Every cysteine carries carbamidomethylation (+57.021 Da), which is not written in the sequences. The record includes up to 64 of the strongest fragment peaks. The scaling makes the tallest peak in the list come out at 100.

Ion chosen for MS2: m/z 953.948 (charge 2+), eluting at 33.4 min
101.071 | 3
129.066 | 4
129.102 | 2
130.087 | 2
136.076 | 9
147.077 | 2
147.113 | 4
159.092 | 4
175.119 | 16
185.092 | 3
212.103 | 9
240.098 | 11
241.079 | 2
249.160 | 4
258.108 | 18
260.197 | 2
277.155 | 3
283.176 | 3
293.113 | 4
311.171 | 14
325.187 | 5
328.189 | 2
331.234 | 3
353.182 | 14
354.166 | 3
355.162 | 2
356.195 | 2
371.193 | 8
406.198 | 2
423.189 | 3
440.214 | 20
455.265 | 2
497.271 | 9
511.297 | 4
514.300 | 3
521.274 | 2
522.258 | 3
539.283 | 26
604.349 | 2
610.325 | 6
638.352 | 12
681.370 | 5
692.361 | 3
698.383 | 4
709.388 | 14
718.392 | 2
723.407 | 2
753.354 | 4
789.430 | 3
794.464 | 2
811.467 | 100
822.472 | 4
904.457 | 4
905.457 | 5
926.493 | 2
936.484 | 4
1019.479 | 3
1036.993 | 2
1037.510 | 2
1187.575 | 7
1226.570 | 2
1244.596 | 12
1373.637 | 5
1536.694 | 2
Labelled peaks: 101.071 [immonium Q], 129.102 [y1-H2O], 130.087 [y1-NH3], 136.076 [immonium Y], 147.113 [y1], 240.098 [b2-H2O], 241.079 [b2-NH3], 258.108 [b2], 260.197 [y2], 331.234 [y3], 353.182 [b3-H2O], 354.166 [b3-NH3], 355.162 [int EGPA], 371.193 [b3], 406.198 [int LYE], 604.349 [y5], 718.392 [y6], 789.430 [y7], 904.457 [y8], 1019.479 [y9], 1187.575 [y11], 1244.596 [y12], 1373.637 [y13], 1536.694 [y14]
Shortlist:
#1 EQLYEGPADDANCIAIK	near certain, 99%
Mods: only the fixed ones | Formula: C81H127N21O30S | Matched intensity: 28% | Bonds covered: 13 of 16 | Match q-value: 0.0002 | From protein: Elongation factor 2 (EFT1, P32324) | Position in protein: 354-370 | Protein's organism: Saccharomyces cerevisiae | Neutral mass: 1905.881 Da | Termini: one end was not made by the enzyme

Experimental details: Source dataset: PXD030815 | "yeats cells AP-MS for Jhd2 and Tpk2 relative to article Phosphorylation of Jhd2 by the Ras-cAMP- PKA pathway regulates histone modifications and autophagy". Sampled organism(s): Saccharomyces cerevisiae. Recorded for this sample: material: affinity-purified protein complexes from cell lysate; medium: YPD rich medium; time: grown to OD600 1.0; extract: anti-FLAG or IgG bead affinity purification, on-bead trypsin digest. The peptides come from proteins digested with trypsin. MS/MS on Q Exactive HF, fragmentation by HCD.